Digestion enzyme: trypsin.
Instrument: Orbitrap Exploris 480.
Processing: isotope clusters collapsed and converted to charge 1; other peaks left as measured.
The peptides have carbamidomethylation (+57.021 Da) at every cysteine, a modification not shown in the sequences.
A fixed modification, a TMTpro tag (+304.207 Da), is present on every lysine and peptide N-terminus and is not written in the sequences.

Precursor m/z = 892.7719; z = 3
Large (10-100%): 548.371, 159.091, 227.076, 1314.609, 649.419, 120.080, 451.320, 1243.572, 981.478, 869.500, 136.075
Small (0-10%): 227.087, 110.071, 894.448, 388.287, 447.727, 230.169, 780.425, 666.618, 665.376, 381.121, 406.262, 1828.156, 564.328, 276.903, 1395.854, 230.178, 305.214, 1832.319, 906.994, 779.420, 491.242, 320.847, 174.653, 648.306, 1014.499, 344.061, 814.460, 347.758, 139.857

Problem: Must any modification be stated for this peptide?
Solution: Modifications to report: none.

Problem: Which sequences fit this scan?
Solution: TGTTNDSFDAWFCGYTPK (very high, 99%)

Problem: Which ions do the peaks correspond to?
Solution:
451.320	y1
548.371	y2
649.419	y3
869.500	y5
406.262	b1
564.328	b3
665.376	b4
779.420	b5
894.448	b6
981.478	b7
1243.572	b9
1314.609	b10
381.121	CGY internal
120.080	imm(F)
136.075	imm(Y)
159.091	imm(W)
305.214	whole tag

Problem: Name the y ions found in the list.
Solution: y1, y2, y3 and y5.

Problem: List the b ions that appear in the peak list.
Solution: b1, b3, b4, b5, b6, b7, b9 and b10.